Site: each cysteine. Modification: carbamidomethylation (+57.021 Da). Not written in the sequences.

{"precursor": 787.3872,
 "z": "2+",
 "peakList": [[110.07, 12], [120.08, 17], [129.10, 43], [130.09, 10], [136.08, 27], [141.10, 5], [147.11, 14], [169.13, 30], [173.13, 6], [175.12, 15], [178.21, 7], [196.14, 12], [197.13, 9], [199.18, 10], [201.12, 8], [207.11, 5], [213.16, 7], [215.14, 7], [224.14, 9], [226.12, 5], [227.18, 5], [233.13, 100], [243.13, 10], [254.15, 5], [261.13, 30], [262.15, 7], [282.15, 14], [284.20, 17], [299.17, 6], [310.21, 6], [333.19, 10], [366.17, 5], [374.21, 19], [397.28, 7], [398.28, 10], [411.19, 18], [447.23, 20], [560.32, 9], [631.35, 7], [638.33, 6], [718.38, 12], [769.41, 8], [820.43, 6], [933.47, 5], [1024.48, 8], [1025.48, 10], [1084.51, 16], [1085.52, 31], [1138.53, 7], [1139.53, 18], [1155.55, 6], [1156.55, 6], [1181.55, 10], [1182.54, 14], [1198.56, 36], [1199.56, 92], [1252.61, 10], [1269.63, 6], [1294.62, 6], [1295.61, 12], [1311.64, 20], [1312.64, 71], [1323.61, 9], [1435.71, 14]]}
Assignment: unassigned
Measured neutral mass: 1572.760 Da

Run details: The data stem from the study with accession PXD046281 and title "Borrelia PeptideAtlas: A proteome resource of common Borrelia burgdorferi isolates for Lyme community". Sample origin: Borreliella burgdorferi. Sample conditions: run type: fraction series; strain: B31-5A4; extract: total proteome, high pH reversed-phase fractionation; fraction: fraction 8.